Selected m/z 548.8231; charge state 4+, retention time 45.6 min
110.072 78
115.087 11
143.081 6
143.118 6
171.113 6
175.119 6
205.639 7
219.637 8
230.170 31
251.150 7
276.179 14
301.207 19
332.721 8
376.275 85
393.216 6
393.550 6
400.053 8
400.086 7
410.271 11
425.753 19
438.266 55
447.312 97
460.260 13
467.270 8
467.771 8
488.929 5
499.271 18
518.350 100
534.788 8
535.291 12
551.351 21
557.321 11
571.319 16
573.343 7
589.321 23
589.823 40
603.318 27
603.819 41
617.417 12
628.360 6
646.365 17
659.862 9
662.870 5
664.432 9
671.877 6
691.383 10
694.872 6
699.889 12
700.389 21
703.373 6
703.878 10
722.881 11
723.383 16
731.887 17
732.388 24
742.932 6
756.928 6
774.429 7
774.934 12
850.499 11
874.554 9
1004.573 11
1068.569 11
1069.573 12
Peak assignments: 110.07: imm H; 115.09: int AA-CO; 143.08: int AA; 143.12: int GL-CO; 171.11: int GL; 219.64: b2²⁺; 230.17: tag ion; 251.15: int HL; 276.18: b3²⁺; 301.21: b1; 332.72: b4²⁺; 376.28: y1; 410.27: a2; 425.75: b6²⁺; 438.27: b2; 447.31: y2; 499.27: b7²⁺; 518.35: y3; 534.79: b8²⁺; 551.35: b3; 603.32: b9²⁺; 617.42: y4; 659.86: b10²⁺; 664.43: b4; 703.37: b11²⁺; 722.88: b12-H2O²⁺; 723.38: b12-H2O²⁺ iso1; 731.89: b12²⁺; 732.39: b12²⁺ iso1; 850.50: b6; 874.55: y7; 1004.57: b8-CH4SO; 1068.57: b8; 1069.57: b8 iso1
Top candidate: [+229.1629]-AHLLADM[+15.9949]AHISGLVAAK[+229.1629]
Confidence: near certain, 99%
Modifications: a TMT 6/10/11-plex tag on the N-terminus, oxidation on M7 and a TMT 6/10/11-plex tag on K17; Formula: C92[13C]8H168N24[15N]2O26S; Monoisotopic mass: 2191.2553 Da; Precursor error: +3.6 ppm; Bond coverage: 15 of 16; Protein: Serine hydroxymethyltransferase (Shmt2, A6HQW0); Position in protein: 246-262; Precursor neutral mass: 2191.263 Da; Order not shown by the fragments: A5-D6

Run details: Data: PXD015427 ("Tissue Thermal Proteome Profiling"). The sample is from Rattus norvegicus. The enzyme used for digestion was trypsin. Which instrument and fragmentation? Q Exactive and HCD.